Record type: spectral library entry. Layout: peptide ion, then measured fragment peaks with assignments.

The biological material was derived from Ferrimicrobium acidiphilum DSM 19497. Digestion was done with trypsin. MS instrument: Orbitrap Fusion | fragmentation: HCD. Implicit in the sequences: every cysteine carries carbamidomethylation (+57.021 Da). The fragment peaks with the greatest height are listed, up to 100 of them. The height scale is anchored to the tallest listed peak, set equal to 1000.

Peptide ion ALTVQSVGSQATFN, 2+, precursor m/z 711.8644
280.129 = 1000 <y2>
1125.593 = 604 <b12-H2O>
133.060 = 585 <y1>
367.234 = 511 <b4-H2O>
724.329 = 405 <y7>
286.176 = 398 <b3>
681.395 = 345 <b7-H2O>
574.264 = 330
1042.556 = 321 <b11>
268.166 = 304 <b3-H2O>
263.103 = 292 <y2-NH3>
535.326 = 289
381.177 = 257 <y3>
249.123 = 253 <int TF>
513.303 = 247 <b5>
427.193 = 244
185.128 = 241 <b2>
445.204 = 228
699.405 = 226 <b7>
582.326 = 226 <b6-H2O>
452.215 = 215 <y4>
592.275 = 208
221.129 = 202 <int TF-CO>
385.245 = 199 <b4>
910.430 = 199 <y9>
613.298 = 185
706.324 = 185 <y7-H2O>
1143.601 = 179 <b12>
1107.576 = 173
1038.489 = 172 <y10>
663.382 = 168
971.520 = 161 <b10>
953.504 = 157 <b10-H2O>
563.299 = 150
495.293 = 145 <b5-H2O>
823.400 = 143 <y8>
742.350 = 143
600.338 = 141 <b6>
454.269 = 140
436.256 = 140
741.356 = 136
1020.488 = 132 <y10-H2O>
877.456 = 131
329.182 = 130 <int TVQ>
157.133 = 128 <a2>
1024.541 = 116 <b11-H2O>
580.275 = 109 <y5>
302.150 = 107
201.123 = 103 <int TV>
760.364 = 103
553.336 = 102
840.427 = 99
825.445 = 99 <b9-H2O>
554.297 = 97
173.128 = 94 <int TV-CO>
858.438 = 93
173.405 = 93
738.418 = 90 <b8-H2O>
526.266 = 90
568.312 = 90
941.474 = 88
749.397 = 88
990.530 = 87
497.275 = 87
521.780 = 84
756.433 = 83 <b8>
512.246 = 80
892.414 = 78 <y9-H2O>
664.375 = 77
550.295 = 76
911.454 = 76
631.306 = 74
843.456 = 74 <b9>
564.311 = 74
344.158 = 73 <int GSQA>
1272.661 = 71 <b13-H2O>
479.261 = 68
357.253 = 68 <a4>
228.132 = 67
759.369 = 66
888.427 = 66
530.260 = 65
477.258 = 64
283.141 = 64
595.287 = 61
667.309 = 61 <y6>
339.239 = 61
353.218 = 61
1091.578 = 61
658.318 = 59
562.264 = 58 <y5-H2O>
396.224 = 57
1021.471 = 57 <y10-NH3>
565.304 = 54
364.151 = 54 <y3-NH3>
596.268 = 53
241.155 = 53
517.246 = 51
961.491 = 51
556.255 = 51
Probability: 0.99

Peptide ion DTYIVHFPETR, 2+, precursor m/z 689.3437
786.392 = 1000 <y6>
885.461 = 724 <y7>
649.333 = 527 <y5>
380.146 = 415 <b3>
502.264 = 410 <y4>
362.135 = 376 <b3-H2O>
276.167 = 323 <y2>
136.076 = 300 <imm. Y>
493.231 = 240 <b4>
393.699 = 228 <y6++>
998.536 = 221 <y8>
876.428 = 184 <b7>
581.807 = 159 <y9++ isotope>
581.307 = 147 <y9++>
173.408 = 119
729.353 = 116 <b6>
804.396 = 105
499.778 = 98 <y8++>
948.464 = 92
947.457 = 92
201.123 = 89
175.119 = 86 <y1>
443.232 = 84 <y7++>
1093.506 = 82
384.201 = 81
1094.525 = 81
1162.607 = 80
632.332 = 75
421.507 = 67
465.239 = 67 <a4>
129.102 = 66
479.390 = 66
870.836 = 63
680.838 = 63 <p-NH3++>
440.255 = 57
725.984 = 57
619.780 = 55
120.081 = 52 <imm. F>
185.128 = 46
171.716 = 45
123.642 = 41
135.746 = 38
124.742 = 34
Probability: 0.99

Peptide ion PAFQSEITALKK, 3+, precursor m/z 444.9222
560.377 = 1000 <y5>
359.029 = 568
660.301 = 434 <b6>
673.447 = 343
459.328 = 334 <y4>
129.102 = 304 <y1-H2O>
341.018 = 302
173.400 = 283
120.080 = 273 <imm. F>
429.090 = 217
642.288 = 214 <b6-H2O>
513.245 = 196 <b5-H2O>
275.207 = 194 <y2>
774.454 = 193
889.534 = 182 <y8>
169.097 = 173 <b2>
531.256 = 160 <b5>
141.102 = 156 <a2>
497.284 = 153
321.648 = 136
388.292 = 129 <y3>
316.166 = 127 <b3>
187.143 = 123 <int IT-CO>
543.360 = 121
280.692 = 114 <y5++>
426.245 = 105
199.071 = 102 <int SE-H2O>
500.789 = 102 <y9-NH3++>
147.112 = 102 <y1>
688.260 = 100
672.403 = 99
367.162 = 99
337.235 = 98 <y6++>
242.186 = 95 <int LK>
430.279 = 92
201.123 = 92
215.138 = 89 <int IT>
618.356 = 87 <y11++>
439.252 = 84 <p-NH3+++>
514.239 = 82
333.193 = 81
582.834 = 79 <y10++>
197.128 = 74 <int IT-H2O>
284.172 = 69
257.126 = 65
173.382 = 64
773.393 = 63 <b7>
784.460 = 61
286.177 = 55 <int ITA>
313.135 = 55
173.092 = 52 <int TA>
632.309 = 50
268.165 = 50 <int ITA-H2O>
1000.560 = 50 <y9-NH3>
276.134 = 49 <int FQ>
191.117 = 49
326.171 = 47
130.049 = 47
500.295 = 46 <y9-H2O++>
559.213 = 46
145.097 = 46 <int TA-CO>
252.134 = 45
437.719 = 44
644.357 = 44
149.044 = 43
835.338 = 42
165.101 = 42
624.287 = 41
565.320 = 41
130.086 = 37 <y1-NH3>
501.280 = 37
802.505 = 37 <y7>
527.292 = 37
1017.577 = 37
247.156 = 35
217.081 = 33 <int SE>
142.121 = 32
204.319 = 32
364.692 = 32
140.516 = 27
134.874 = 23
Probability: 0.99